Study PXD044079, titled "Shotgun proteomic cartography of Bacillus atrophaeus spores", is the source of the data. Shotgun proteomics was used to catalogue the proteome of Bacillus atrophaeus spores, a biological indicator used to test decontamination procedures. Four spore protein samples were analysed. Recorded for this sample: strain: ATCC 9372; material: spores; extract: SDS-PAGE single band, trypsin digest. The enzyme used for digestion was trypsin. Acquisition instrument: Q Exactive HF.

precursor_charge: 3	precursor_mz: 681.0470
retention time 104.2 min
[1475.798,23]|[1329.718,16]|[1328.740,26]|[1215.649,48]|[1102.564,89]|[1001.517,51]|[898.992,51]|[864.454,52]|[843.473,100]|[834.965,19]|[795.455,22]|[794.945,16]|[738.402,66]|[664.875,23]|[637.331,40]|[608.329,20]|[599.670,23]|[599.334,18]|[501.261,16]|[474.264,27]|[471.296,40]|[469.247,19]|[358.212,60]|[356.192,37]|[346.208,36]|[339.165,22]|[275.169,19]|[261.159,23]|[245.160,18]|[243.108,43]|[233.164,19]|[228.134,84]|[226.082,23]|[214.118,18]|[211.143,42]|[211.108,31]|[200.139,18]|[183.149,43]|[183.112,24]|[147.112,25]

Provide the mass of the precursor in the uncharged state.
The value is 2040.119 Da, the product of (m/z − 1.00728) and 3.

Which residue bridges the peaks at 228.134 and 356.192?
Gap 128.058: glutamine (Q), residue mass 128.059.

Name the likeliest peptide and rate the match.
INQPIFLITHNLYQAQK
Confidence: confident, 99%

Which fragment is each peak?
147.11: y1; 275.17: y2; 346.21: y3; 474.26: y4; 637.33: y5; 864.45: y7; 1001.52: y8; 501.26: y8++; 1102.56: y9; 1215.65: y10; 608.33: y10++; 1328.74: y11; 664.88: y11++; 1475.80: y12; 738.40: y12++; 794.95: y13++; 843.47: y14++; 228.13: b2; 356.19: b3; 834.97: y14-NH3++; 898.99: y15-NH3++; 211.11: b2-NH3; 339.17: b3-NH3; 200.14: a2; 183.15: internal PI-CO; 211.14: internal PI; 233.16: internal IF-CO; 243.11: internal NQ; 261.16: internal IF; 358.21: internal PIF; 471.30: internal PIFL

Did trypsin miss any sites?
Zero missed sites.

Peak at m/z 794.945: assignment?
Peak m/z 794.945 -> y13++: the last 13 residues (IFLITHNLYQAQK), charge 2+.

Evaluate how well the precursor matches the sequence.
Calc. m/z 681.0458, error +1.7 ppm.

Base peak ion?
mz=843.473; ion=y14++; description=the last 14 residues (PIFLITHNLYQAQK), charge 2+